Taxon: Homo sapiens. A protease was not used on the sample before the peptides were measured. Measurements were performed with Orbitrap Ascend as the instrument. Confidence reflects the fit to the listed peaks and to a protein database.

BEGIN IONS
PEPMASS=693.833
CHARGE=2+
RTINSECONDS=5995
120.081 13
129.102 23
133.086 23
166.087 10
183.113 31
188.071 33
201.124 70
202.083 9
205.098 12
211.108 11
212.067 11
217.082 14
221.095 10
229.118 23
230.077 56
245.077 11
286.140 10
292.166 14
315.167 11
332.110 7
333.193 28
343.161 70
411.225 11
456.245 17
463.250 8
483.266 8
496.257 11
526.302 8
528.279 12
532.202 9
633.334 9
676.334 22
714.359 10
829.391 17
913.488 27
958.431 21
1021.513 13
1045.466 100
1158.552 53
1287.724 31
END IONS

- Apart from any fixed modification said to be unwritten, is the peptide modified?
  None.

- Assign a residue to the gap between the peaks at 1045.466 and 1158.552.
  For a gap of 113.086, the match is leucine or isoleucine (L/I), with residue mass 113.084.

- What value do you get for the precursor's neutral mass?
  1385.651 Da, i.e. (m/z − 1.00728) × 2.

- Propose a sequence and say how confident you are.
  EVISEDAFYKW [near certain, 99%]

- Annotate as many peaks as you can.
  imm(F) at 120.081 | a2 at 201.124 | y1 at 205.098 | b2-H2O at 211.108 | int(SE) at 217.082 | b2 at 229.118 | int(ED) at 245.077 | int(YK) at 292.166 | int(SED) at 332.110 | y2 at 333.193 | b4-H2O at 411.225 | y3 at 496.257 | y5 at 714.359 | y6 at 829.391 | y7 at 958.431 | y8 at 1045.466 | y9 at 1158.552